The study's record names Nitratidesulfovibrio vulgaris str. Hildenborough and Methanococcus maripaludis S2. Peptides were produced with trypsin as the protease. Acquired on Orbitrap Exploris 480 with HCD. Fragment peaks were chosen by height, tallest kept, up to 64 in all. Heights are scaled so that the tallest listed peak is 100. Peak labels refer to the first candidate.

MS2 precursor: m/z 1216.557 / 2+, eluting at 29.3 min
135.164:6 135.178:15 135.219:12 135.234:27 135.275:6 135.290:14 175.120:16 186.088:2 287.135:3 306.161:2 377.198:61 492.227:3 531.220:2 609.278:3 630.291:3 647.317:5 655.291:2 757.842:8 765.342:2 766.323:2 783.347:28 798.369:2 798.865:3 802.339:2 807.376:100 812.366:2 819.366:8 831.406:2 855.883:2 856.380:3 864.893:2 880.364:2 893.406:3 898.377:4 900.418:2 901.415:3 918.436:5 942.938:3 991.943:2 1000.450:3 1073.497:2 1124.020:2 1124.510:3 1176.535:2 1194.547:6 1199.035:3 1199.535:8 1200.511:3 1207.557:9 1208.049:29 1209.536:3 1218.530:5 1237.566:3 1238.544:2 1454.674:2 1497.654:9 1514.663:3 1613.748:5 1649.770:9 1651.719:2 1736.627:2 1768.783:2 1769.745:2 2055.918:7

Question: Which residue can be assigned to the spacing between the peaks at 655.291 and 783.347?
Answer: The gap comes to 128.056. The residue that fits is glutamine (Q), residue mass 128.059.

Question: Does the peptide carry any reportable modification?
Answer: Negative.

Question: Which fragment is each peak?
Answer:
| m/z | ion |
|---|---|
| 175.120 | y1 +R |
| 306.161 | y2 +M |
| 377.198 | y3 +A |
| 492.227 | y4 +D |
| 655.291 | y5 +Y |
| 783.347 | y6 +Q |
| 898.377 | y7 +D |
| 1514.663 | y12 |
| 757.842 | y12^2+ |
| 1613.748 | y13 +V |
| 807.376 | y13^2+ |
| 864.893 | y14^2+ +D |
| 893.406 | y15^2+ +G |
| 942.938 | y16^2+ +V |
| 1073.497 | y18^2+ +FN |
| 1124.020 | y19^2+ +T |
| 186.088 | b2 +GQ |
| 287.135 | b3 +T |
| 647.317 | b6 +FNV |
| 819.366 | b8 +GD |
| 918.436 | b9 +V |
| 1649.770 | b15 |
| 2055.918 | b18 +QYD |
| 765.342 | y6-H2O |
| 766.323 | y6-NH3 |
| 880.364 | y7-H2O |
| 1199.535 | y9-H2O |
| 1200.511 | y9-NH3 |
| 1497.654 | y12-NH3 |
| 798.369 | y13-H2O^2+ |
| 798.865 | y13-NH3^2+ |
| 855.883 | y14-H2O^2+ |
| 856.380 | y14-NH3^2+ |
| 1768.783 | y15-NH3 |
| 531.220 | b5-NH3 |
| 630.291 | b6-NH3 |
| 802.339 | b8-NH3 |
| 900.418 | b9-H2O |
| 901.415 | b9-NH3 |
| 1207.557 | p-H2O^2+ |
| 1208.049 | p-NH3^2+ |

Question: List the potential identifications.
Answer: GQTFNVGDVPAEYRDQYDAMR (very strong, 99%)

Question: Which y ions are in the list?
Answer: y1, y2, y3, y4, y5, y6, y7, y12, y13, y14, y15, y16, y18 and y19.

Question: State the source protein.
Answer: Elongation factor G (fusA, Q72CI3, Nitratidesulfovibrio vulgaris), residues 192 to 212.